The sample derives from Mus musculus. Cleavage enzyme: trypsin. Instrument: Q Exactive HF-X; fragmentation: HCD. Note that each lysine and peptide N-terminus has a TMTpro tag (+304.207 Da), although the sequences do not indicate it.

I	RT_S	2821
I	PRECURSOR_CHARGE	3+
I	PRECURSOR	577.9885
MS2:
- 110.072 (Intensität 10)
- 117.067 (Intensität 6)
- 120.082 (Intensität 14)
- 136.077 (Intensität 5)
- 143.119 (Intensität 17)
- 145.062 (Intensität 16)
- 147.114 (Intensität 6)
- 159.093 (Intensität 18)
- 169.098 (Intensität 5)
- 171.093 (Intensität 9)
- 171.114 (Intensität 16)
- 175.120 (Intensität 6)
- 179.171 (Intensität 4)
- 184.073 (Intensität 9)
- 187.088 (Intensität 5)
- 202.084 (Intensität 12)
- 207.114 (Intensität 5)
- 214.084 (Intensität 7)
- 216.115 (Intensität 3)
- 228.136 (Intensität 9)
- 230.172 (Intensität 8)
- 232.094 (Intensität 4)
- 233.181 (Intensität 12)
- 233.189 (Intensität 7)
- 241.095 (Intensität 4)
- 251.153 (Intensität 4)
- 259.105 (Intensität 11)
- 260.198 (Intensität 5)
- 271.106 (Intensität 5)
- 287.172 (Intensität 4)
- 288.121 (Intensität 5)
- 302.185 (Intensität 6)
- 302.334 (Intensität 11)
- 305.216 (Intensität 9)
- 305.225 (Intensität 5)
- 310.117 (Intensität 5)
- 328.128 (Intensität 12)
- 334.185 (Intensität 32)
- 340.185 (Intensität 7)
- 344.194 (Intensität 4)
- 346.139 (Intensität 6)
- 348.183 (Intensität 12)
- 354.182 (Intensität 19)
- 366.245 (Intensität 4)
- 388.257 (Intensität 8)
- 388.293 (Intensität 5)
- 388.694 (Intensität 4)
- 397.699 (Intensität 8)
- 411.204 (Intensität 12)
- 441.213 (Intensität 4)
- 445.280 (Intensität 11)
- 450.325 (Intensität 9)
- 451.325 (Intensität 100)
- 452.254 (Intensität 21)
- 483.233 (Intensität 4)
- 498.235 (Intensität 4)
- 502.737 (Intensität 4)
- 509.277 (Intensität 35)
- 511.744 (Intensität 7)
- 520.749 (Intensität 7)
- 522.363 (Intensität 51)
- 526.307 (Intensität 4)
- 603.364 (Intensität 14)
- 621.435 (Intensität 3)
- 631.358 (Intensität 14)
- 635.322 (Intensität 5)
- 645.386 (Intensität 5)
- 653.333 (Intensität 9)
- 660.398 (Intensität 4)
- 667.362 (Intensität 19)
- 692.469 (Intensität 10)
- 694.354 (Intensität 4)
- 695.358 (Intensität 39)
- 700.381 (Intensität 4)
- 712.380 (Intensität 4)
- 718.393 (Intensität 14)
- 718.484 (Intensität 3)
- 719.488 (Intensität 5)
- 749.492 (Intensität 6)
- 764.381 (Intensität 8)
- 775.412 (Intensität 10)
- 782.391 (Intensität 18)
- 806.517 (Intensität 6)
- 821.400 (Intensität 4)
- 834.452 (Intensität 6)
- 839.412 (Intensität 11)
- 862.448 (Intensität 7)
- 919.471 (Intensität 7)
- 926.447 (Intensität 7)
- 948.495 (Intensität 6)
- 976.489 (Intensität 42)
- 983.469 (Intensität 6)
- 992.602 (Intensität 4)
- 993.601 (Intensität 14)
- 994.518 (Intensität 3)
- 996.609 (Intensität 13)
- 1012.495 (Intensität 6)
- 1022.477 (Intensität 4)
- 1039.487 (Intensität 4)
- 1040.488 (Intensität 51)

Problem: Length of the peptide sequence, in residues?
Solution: It contains 12 residues.

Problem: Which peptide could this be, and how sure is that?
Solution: M(+15.99)GWSGSGGLGAK
Reliability: confident, 99%
Runners-up: n/a

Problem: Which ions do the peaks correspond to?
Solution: y1 451.325 | y2 522.363 | b8 1040.488 | b8-CH4SO 976.489 | b3 695.358 | b2 509.277 | b1 452.254 | a3 667.362 | imm. W 159.093 | b4 782.391 | b3-CH4SO 631.358 | b4-CH4SO 718.393 | internal-GSG 202.084 | b2-CH4SO 445.280 | internal-GSGG 259.105 | b5 839.412 | y4 692.469 | b5-CH4SO 775.412 | internal-GGL 228.136 | intact tag 305.216 | internal-GSG-H2O 184.073 | b4-H2O 764.381 | internal-SGS-H2O 214.084 | b6 926.447 | b7-CH4SO 919.471 | b6-CH4SO 862.448 | b7 983.469 | a8 1012.495 | y6 806.517 | y5 749.492 | b8-H2O 1022.477 | b5-H2O 821.400 | internal-SGS 232.094

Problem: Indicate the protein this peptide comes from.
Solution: Calcium homeostasis endoplasmic reticulum protein (Cherp, Q8CGZ0), residues 861 to 872.

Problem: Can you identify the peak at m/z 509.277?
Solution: At m/z 509.277 the ion is b2, which denotes the first 2 residues (MG), charge 1+.

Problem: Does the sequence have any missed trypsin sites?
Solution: Zero missed sites.